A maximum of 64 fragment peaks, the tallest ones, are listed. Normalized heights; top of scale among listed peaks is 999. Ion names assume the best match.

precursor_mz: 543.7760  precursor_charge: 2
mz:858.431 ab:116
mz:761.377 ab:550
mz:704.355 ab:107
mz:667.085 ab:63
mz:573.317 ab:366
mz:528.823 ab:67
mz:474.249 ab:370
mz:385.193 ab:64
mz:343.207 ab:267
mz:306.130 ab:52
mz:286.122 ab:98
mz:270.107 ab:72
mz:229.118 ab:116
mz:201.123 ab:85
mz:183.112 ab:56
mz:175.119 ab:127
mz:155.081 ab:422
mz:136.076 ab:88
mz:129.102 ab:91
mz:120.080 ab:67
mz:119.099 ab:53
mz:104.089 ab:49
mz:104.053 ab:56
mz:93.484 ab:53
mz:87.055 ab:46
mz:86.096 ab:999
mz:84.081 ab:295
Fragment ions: 175.12: y1, 343.21: y3, 474.25: y4, 573.32: y5, 704.36: y6, 761.38: y7, 858.43: y8, 229.12: b2, 201.12: a2, 155.08: PG internal, 270.11: DPG internal, 286.12: PGM internal, 385.19: PGMV internal, 86.10: L/I immonium, 104.05: M immonium
Assignment: IDPGMVMPAR
Conf.: 99%
Theoretical neutral mass: 1085.5362 Da
Error: +1.2 ppm
Bond coverage: 7 of 9
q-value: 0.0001
Protein: Flagellar hook protein FlgE (flgE, P50610)
Precursor neutral mass: 1085.537 Da
Residues the ladder does not order: I1-D2, P8-A9

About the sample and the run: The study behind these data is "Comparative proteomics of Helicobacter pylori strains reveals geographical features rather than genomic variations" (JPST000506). Sample conditions: organism: Helicobacter pylori. The peptides result from digestion with trypsin.